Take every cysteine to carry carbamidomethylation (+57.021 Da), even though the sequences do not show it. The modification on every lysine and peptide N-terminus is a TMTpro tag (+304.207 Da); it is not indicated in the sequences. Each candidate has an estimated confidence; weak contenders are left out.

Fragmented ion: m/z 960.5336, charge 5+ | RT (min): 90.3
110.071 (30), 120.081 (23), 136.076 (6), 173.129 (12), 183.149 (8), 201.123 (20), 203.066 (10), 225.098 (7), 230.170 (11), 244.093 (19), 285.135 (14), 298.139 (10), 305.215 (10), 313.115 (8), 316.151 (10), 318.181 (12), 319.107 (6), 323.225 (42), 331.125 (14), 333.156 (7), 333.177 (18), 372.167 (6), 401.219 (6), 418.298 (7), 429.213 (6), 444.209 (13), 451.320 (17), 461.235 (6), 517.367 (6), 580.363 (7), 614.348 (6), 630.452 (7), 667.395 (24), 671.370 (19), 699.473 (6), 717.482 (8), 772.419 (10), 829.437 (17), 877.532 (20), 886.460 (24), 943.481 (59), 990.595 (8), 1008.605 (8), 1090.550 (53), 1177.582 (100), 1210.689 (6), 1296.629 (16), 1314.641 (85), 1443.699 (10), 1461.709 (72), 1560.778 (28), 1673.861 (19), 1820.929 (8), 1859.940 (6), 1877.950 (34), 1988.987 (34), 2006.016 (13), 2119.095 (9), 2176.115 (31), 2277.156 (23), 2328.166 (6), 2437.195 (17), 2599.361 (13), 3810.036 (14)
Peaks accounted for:
451.320 → y1 +K
580.363 → y2 +E
667.395 → y3 +S
877.532 → y5 +PI
418.298 → b1 +I
517.367 → b2 +V
630.452 → b3 +L
717.482 → b4 +S
1008.605 → b7 +FSG
1210.689 → b9 +MA
699.473 → b4-H2O
990.595 → b7-H2O
120.081 → immonium F
305.215 → tag ion
Shortlist:
- IVLSFSGMAPSVVESVGTKPERPQADTISTDLPISEK [strong]
Molecular formula: C194[13C]21H356N46[15N]6O67S
Theoretical neutral mass: 4797.6296 Da
Share of listed intensity explained: 13%
Cleavages seen: 10 of 36
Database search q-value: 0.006
Source protein: Protein piccolo (Pclo, Q9JKS6)
Taxon: Rattus norvegicus

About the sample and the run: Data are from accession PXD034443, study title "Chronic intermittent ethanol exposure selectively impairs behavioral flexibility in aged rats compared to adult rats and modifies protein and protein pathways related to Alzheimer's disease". The biological material was derived from Rattus norvegicus. The sample: material: hippocampus; time: young adult (8 weeks old at start); tmt mix: ethanol gavage and water gavage rats; fraction: 14. Proteins were proteolysed with trypsin. The mass spectrometer was Q Exactive HF.